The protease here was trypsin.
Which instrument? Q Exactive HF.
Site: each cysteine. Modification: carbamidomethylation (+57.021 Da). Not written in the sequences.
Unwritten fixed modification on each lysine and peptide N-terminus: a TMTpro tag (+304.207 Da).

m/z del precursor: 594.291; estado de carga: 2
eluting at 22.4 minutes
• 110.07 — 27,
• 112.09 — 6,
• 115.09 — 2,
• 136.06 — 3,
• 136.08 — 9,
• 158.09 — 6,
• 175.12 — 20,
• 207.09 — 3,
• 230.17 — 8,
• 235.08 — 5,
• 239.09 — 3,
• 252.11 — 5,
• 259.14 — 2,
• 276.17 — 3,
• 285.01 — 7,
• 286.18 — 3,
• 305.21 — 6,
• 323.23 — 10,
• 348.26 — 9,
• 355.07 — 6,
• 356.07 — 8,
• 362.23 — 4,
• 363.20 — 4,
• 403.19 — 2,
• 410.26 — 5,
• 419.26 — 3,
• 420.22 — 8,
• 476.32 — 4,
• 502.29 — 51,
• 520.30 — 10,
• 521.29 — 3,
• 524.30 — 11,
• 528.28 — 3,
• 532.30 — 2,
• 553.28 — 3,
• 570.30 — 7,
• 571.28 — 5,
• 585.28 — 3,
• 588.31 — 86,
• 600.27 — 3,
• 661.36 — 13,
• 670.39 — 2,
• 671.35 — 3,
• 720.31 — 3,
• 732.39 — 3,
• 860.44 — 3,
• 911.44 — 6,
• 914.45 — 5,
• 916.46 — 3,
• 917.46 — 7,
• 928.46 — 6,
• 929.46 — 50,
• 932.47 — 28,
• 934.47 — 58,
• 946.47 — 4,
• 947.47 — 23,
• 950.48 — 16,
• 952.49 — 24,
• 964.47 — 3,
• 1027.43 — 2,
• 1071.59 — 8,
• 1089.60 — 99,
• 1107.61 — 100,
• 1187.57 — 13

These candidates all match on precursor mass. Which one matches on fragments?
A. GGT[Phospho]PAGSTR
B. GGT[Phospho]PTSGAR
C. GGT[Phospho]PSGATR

A: GGT[Phospho]PAGSTR. b and y ion matches: 8 for A, 5 for B and 6 for C.

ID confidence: 99%
Marked peaks: y_6 at 588.31; b_3-H3PO4 at 502.29; y_1 at 175.12; precursor at 1187.57; y_4 at 420.22; y_6-H2O at 570.30; imm. R-NH3 at 112.09; whole tag at 305.21; y_1-NH3 at 158.09; y_6-NH3 at 571.28; b_1 at 362.23; y_3 at 363.20; y_7-H3PO4 at 671.35; b_3 at 600.27; b_2 at 419.26; precursor-H2O^2 at 585.28; y_2 at 276.17; y_4-NH3 at 403.19; y_2-NH3 at 259.14; b_5-H3PO4 at 670.39